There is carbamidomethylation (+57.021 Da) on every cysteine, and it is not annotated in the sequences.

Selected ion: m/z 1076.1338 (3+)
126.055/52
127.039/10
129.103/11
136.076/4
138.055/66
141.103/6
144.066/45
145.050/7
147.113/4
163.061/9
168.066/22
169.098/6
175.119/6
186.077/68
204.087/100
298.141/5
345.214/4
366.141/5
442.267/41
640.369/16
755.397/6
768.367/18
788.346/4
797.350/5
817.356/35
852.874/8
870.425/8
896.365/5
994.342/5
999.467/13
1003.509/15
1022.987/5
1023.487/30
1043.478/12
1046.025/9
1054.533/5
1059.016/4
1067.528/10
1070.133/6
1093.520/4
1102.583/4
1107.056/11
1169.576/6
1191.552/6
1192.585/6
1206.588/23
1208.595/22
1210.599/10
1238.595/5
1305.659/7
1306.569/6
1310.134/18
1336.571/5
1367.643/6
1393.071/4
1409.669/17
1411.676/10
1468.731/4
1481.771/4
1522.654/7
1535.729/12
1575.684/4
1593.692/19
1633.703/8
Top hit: SKENSGTTGSEIDSEAPAES(ph)GLEDDPTPPTK
Estimated confidence: 0.90
Elemental formula: C128H205N34O61P
Monoisotopic mass: 3225.3722 Da
Mass error: +2.3 ppm
Share of listed intensity explained: 31%
Backbone bonds with an ion: 13 of 30
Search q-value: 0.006
Fragment annotation:
| m/z | ion |
|---|---|
| 442.267 | y4 |
| 817.356 | y15++ |
| 1593.692 | b16 |
| 768.367 | y15-H3PO4++ |
| 640.369 | y6 |
| 999.467 | y9 |
| 1535.729 | y15-H3PO4 |
| 1043.478 | parent-H3PO4+++ |
| 129.103 | y1-H2O |
| 1633.703 | y15 |
| 870.425 | y8 |
| 852.874 | y16++ |
| 1522.654 | b15 |
| 755.397 | y7 |
| 1070.133 | parent-H2O+++ |
| 1191.552 | b12 |
| 1169.576 | y11 |
| 1306.569 | b13 |
| 1367.643 | y13-H3PO4 |
| 298.141 | internal EAP |
| 1238.595 | y12-H3PO4 |
| 797.350 | b16++ |
| 1336.571 | y12 |
| 345.214 | y3 |
| 1393.071 | b27++ |
| 788.346 | b8-NH3 |
| 147.113 | y1 |
| 1575.684 | b16-H2O |

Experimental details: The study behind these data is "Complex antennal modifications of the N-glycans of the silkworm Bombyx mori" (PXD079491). Sample: Bombyx mori. Silkworm proteins, HILIC-enriched and trypsin-digested in solution (or gel bands in-gel digested), run on an Ultimate 3000 nano-HPLC with PepMap precolumn and a Q Exactive HF by LC-MS/MS. Recorded for this sample: extract: HILIC glycopeptide enrichment, trypsin in-solution digest. Enzyme: trypsin. Instrument and fragmentation method: Q Exactive HF, HCD.